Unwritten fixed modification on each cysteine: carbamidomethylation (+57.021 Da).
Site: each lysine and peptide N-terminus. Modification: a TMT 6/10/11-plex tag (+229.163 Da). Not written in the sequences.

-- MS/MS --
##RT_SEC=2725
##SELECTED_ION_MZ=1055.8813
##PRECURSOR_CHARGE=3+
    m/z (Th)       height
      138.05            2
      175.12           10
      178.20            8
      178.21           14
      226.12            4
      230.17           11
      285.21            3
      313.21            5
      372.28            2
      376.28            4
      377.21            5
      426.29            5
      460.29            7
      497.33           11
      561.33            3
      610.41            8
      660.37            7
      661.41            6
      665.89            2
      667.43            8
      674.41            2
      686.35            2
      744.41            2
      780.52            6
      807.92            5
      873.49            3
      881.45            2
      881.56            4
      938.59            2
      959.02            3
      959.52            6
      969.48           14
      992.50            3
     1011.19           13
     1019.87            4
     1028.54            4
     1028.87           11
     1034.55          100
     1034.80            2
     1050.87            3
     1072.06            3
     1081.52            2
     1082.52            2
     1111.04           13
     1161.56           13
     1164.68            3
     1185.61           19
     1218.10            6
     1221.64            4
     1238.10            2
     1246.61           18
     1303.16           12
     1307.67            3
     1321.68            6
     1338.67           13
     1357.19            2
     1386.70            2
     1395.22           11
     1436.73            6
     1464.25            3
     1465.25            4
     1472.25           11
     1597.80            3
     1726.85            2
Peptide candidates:
* M(ox)LALGITGPEGHELCRPEAVEAEATLR, confident, 99%
Molecular formula: C132[13C]4H226N37[15N]O44S2
Calculated mass: 3164.6161 Da
Precursor mass error: +1.9 ppm
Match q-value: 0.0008
Species: Mus musculus
Neutral mass: 3164.622 Da
Fragment matches:
1034.55: precursor-CH4SO+++
1185.61: y11
1246.61: y23++
969.48: y17++
1111.04: y20++
1161.56: y21++
1338.67: y25++
1303.16: y24++
497.33: b3-CH4SO
230.17: cleaved tag
1395.22: y26++
175.12: y1
610.41: b4-CH4SO
667.43: b5-CH4SO
660.37: y6
460.29: y4
959.52: y9
780.52: b6-CH4SO
1218.10: y22++
377.21: b1
807.92: y14++
426.29: b2-CH4SO
881.56: b7-CH4SO
1597.80: y14-NH3
1164.68: b10-CH4SO
561.33: b3
1082.52: y19++
674.41: b4
1238.10: y23-NH3++
1726.85: y15-NH3
938.59: b8-CH4SO
1386.70: y26-NH3++

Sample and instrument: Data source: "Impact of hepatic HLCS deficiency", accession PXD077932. Material from Mus musculus was analysed. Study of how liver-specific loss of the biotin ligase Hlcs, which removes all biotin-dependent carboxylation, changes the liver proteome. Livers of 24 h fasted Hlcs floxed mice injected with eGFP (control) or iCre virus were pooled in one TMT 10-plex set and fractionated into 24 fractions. Conditions of this sample: run type: fraction series; material: liver; genotype: Hlcs floxed; time: 24 h fasted; tmt mix: eGFP-injected control and iCre-injected Hlcs liver knockout; fraction: 1. The digesting enzyme was trypsin. Setup: Orbitrap Fusion Lumos, HCD.